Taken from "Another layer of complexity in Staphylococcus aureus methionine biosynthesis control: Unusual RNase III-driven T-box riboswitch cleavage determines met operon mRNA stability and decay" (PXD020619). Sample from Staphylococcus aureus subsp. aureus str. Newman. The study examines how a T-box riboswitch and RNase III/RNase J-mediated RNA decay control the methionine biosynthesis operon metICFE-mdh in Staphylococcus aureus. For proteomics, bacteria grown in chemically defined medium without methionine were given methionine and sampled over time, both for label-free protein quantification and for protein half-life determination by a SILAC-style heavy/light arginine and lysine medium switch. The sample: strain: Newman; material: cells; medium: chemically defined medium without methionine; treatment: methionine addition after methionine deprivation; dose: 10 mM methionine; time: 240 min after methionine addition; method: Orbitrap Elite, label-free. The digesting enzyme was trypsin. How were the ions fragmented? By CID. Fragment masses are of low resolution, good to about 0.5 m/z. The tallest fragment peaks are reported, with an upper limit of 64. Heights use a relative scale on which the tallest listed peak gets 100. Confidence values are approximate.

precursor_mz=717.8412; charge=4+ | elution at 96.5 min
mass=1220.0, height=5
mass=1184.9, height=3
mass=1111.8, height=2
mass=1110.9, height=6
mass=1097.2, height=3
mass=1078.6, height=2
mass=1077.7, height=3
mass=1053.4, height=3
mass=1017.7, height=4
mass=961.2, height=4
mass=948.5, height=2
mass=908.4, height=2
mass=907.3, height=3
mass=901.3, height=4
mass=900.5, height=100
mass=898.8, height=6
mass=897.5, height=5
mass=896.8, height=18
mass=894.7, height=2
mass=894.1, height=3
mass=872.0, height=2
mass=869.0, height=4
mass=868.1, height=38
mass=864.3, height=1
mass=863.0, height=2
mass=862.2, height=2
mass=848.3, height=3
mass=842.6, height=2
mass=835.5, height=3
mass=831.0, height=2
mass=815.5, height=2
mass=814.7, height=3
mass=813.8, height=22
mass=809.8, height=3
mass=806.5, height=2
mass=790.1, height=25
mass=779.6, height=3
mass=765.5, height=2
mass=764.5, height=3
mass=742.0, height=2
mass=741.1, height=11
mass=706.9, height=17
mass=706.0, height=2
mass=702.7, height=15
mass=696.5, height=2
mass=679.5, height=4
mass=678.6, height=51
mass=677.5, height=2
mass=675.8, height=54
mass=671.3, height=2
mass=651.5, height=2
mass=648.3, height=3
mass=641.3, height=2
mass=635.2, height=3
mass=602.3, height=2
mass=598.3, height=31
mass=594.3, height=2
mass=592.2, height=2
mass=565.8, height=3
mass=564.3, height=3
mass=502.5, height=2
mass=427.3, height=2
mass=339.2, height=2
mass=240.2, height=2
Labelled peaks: 427.3 (y3 +HDR), 564.3 (y4 +H), 779.6 (y12²⁺), 896.8 (y14²⁺ +PH), 598.3 (y14³⁺), 961.2 (y15²⁺ +E), 1017.7 (y16²⁺ +L), 678.6 (y16³⁺), 702.7 (y17³⁺ +A), 741.1 (y18³⁺ +D), 790.1 (y19³⁺ +F), 813.8 (y20³⁺ +A), 868.1 (y21³⁺ +Y), 900.5 (y22³⁺ +P), 764.5 (b6), 835.5 (b7 +A), 948.5 (b8 +L), 1077.7 (b9 +E), 765.5 (b6 iso1), 1078.6 (b9 iso1)
Best candidate: (cam)-LPYAFDALEPHFDKETMEIHHDR
Match confidence: fair, 80%
Runners-up: none in contention
Neutral mass: 2867.336 Da